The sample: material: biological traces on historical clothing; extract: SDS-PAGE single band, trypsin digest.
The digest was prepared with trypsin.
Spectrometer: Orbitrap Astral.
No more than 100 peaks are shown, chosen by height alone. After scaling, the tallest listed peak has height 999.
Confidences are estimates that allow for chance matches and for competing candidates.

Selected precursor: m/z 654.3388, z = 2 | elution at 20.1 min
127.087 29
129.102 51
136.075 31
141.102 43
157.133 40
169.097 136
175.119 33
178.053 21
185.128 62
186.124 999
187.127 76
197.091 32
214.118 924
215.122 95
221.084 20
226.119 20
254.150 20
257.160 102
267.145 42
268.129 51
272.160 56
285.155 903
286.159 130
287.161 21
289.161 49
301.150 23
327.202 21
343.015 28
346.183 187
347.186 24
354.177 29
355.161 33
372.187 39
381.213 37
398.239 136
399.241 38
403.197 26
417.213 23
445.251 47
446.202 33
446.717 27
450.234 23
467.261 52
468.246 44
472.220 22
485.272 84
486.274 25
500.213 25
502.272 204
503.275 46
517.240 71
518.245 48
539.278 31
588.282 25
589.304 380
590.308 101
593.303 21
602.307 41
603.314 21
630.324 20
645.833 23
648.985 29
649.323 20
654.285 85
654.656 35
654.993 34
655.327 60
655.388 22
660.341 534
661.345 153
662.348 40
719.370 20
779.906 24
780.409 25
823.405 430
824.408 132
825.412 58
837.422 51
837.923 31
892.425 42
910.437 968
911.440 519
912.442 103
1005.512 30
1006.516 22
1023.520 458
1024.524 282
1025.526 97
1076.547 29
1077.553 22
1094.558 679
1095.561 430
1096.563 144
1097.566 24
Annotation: a2 at 186.124, y10 at 910.437, b2 at 214.118, b3 at 285.155, y12 at 1094.558, y8 at 660.341, y10 isotope at 911.440, y11 at 1023.520, y12 isotope at 1095.561, y9 at 823.405, y7 at 589.304, y11 isotope at 1024.524, y6 at 502.272, y4 at 346.183, y8 isotope at 661.345, y12 2nd isotope at 1096.563, b4 at 398.239, y9 isotope at 824.408, b3 isotope at 286.159, y10 2nd isotope at 912.442, a3 at 257.160, y7 isotope at 590.308, y11 2nd isotope at 1025.526, b2 isotope at 215.122, b5 at 485.272, a2 isotope at 187.127, internal AL at 185.128, y9 2nd isotope at 825.412, internal ALS at 272.160, b5-H2O at 467.261, b3-NH3 at 268.129, y3 at 289.161, y5 at 445.251, y6 isotope at 503.275, b5-NH3 at 468.246, b3-H2O at 267.145, y10-H2O at 892.425, internal AL-CO at 157.133, y8 2nd isotope at 662.348, b4 isotope at 399.241, b4-NH3 at 381.213, y1 at 175.119, b2-NH3 at 197.091, imm(Y) at 136.075, y11-H2O at 1005.512, y10-H2O++ at 446.717, y9-H2O++ at 403.197, b5 isotope at 486.274, y4 isotope at 347.186, y12 3rd isotope at 1097.566, internal SGVG at 301.150, y11-H2O isotope at 1006.516, b3 2nd isotope at 287.161, b7 at 719.370, internal ALS-H2O at 254.150, b6-H2O at 630.324
Sequence: NVALSYASGVGGGR
Assignment confidence: 99%
Runners-up: none close
Chemical formula: C55H90N18O19
Calculated mass: 1306.6630 Da
Intensity explained: 88%
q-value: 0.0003
Neutral mass: 1306.663 Da